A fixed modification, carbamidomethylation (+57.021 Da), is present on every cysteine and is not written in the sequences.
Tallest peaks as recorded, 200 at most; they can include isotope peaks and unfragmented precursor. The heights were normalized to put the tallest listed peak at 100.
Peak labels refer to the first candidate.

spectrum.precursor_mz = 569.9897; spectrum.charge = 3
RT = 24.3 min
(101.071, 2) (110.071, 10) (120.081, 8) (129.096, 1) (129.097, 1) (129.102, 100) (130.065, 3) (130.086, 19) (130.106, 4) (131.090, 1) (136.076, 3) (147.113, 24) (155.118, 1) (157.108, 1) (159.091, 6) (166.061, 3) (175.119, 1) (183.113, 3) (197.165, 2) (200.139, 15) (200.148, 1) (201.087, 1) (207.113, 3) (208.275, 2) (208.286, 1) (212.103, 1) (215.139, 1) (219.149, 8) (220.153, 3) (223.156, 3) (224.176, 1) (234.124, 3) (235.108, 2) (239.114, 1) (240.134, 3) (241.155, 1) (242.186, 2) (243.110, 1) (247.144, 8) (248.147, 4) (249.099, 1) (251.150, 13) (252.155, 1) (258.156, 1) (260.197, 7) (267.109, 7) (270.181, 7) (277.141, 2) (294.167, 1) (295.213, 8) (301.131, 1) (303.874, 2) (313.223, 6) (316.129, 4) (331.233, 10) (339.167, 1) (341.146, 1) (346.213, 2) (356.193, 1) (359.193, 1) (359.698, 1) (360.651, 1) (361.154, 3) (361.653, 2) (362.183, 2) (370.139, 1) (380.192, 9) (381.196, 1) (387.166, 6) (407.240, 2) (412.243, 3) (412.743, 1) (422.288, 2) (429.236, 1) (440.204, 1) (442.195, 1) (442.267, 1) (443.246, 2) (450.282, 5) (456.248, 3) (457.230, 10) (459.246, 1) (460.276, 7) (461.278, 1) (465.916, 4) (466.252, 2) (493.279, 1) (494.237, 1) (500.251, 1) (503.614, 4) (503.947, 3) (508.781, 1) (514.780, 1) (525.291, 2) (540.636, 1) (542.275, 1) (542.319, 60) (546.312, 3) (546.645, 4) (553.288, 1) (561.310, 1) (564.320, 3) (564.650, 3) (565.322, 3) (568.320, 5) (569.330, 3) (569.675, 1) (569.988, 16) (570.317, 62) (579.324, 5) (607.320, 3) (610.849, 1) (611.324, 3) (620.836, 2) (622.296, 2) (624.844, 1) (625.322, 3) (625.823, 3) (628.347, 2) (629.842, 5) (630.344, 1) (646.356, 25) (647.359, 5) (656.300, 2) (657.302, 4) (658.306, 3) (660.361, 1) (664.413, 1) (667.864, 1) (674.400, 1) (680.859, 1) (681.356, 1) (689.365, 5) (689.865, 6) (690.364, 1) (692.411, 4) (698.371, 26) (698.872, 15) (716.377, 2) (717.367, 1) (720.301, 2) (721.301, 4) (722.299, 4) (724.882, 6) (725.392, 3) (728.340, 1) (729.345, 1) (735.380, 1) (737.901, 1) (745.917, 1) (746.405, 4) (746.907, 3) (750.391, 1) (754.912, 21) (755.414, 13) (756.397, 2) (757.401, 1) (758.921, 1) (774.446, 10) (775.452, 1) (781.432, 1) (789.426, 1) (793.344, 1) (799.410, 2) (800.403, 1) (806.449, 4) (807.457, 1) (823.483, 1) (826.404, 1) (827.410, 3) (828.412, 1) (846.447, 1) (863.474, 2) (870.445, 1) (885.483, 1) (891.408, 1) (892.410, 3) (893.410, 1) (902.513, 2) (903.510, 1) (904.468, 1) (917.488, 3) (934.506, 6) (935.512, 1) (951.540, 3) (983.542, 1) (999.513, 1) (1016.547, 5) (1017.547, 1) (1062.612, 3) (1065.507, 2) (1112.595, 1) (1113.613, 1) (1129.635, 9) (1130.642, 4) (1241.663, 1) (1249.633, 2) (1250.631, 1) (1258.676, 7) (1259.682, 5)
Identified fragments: 147.113 y1 +K, 260.197 y2 +L, 331.233 y3 +A, 460.276 y4 +E, 646.356 y5 +W, 774.446 y6 +K, 902.513 y7 +Q, 1016.547 y8 +N, 508.781 y8^2, 1129.635 y9 +L, 1258.676 y10 +E, 629.842 y10^2, 698.371 y11^2 +H, 465.916 y11^3, 754.912 y12^2 +L, 503.614 y12^3, 546.312 y13^3 +K, 200.139 b2 +AK, 313.223 b3 +L, 450.282 b4 +H, 579.324 b5 +E, 692.411 b6 +L, 806.449 b7 +N, 934.506 b8 +Q, 1062.612 b9 +K, 624.844 b10^2 +W, 689.365 b11^2 +E, 724.882 b12^2 +A, 781.432 b13^2 +L, 129.102 y1-H2O, 130.086 y1-NH3, 242.186 y2-H2O, 442.267 y4-H2O, 443.246 y4-NH3, 628.347 y5-H2O, 885.483 y7-NH3, 620.836 y10-H2O^2, 689.865 y11-NH3^2, 746.405 y12-NH3^2, 183.113 b2-NH3, 295.213 b3-H2O, 561.310 b5-H2O, 674.400 b6-H2O, 789.426 b7-NH3, 917.488 b8-NH3, 459.246 b8-NH3^2, 680.859 b11-NH3^2, 716.377 b12-NH3^2, 422.288 a4, 664.413 a6, 569.988 p^3, 201.087 internal EA, 223.156 internal LH-CO, 239.114 internal HE-CO, 243.110 internal NQ, 249.099 internal HE-H2O, 251.150 internal LH, 267.109 internal HE, 316.129 internal WE, 356.193 internal LNQ, 362.183 internal LHE-H2O, 380.192 internal LHE, 387.166 internal WEA, 493.279 internal LHEL, 494.237 internal HELN, 500.251 internal WEAL, 101.071 Imm-Q, 110.071 Imm-H, 159.091 Imm-W, 130.106 y1-H2O iso1, 131.090 y1-NH3 iso1, 252.155 internal LH iso1, 381.196 internal LHE iso1, 461.278 y4 iso1, 466.252 y11^3 iso1, 503.947 y12^3 iso1, 546.645 y13^3 iso1, 630.344 y10^2 iso1, 647.359 y5 iso1, 681.356 b11-NH3^2 iso1, 690.364 y11-NH3^2 iso1, 698.872 y11^2 iso1, 746.907 y12-NH3^2 iso1, 755.414 y12^2 iso1, 775.452 y6 iso1, 807.457 b7 iso1, 903.510 y7 iso1, 935.512 b8 iso1, 1017.547 y8 iso1, 1130.642 y9 iso1, 1259.682 y10 iso1
Proposed peptide: AKLHELNQKWEALK
Probability: 99%
Modified residues: none
Molecular formula: C78H126N22O21
Bond coverage: 13 of 13
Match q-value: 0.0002
Protein: Spectrin alpha chain, non-erythrocytic 1 (SPTAN1, Q13813)
Taxon: Homo sapiens
Residues whose order the peaks leave open: none

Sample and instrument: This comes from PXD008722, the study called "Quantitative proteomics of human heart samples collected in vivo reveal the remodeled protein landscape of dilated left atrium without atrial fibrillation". The biological material was derived from Homo sapiens. Experimental condition: material: right atrium biopsy; clinical group: mitral valve regurgitation; fraction: 1. Cleaved with trypsin. Note that the data were acquired on Q Exactive with HCD fragmentation.